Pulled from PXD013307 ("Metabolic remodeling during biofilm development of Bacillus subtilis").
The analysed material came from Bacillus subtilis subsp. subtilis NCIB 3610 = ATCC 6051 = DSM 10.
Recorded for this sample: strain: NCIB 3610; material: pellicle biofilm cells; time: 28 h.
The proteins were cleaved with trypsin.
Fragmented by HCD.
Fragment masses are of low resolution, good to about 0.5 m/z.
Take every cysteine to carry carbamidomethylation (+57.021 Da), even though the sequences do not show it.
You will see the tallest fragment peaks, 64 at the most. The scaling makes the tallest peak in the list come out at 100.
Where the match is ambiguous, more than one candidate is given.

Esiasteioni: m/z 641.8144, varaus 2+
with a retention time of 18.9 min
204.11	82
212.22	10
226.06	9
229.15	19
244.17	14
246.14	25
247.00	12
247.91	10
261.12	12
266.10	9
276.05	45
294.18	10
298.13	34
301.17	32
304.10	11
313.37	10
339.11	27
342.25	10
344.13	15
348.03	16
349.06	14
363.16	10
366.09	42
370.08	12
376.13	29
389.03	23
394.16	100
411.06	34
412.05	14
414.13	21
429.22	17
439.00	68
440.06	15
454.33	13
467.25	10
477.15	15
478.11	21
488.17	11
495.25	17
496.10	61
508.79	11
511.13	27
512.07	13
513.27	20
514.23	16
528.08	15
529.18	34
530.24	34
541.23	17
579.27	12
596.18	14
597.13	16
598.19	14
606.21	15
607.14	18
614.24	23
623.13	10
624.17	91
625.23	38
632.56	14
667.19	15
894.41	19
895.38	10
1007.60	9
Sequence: DCIVQHPATNK
Match confidence: strong
Chemical formula: C53H87N17O18S
Theoretical neutral mass: 1281.6136 Da
Bond coverage: 6 of 10
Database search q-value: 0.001
Measured neutral mass: 1281.614 Da
Explained peaks: y2 261.12, y5 530.24, y6 667.19, y8 894.41, y9 1007.60, b2 276.05, b3 389.03, b4 488.17, y3-18 344.13, y8+i 895.38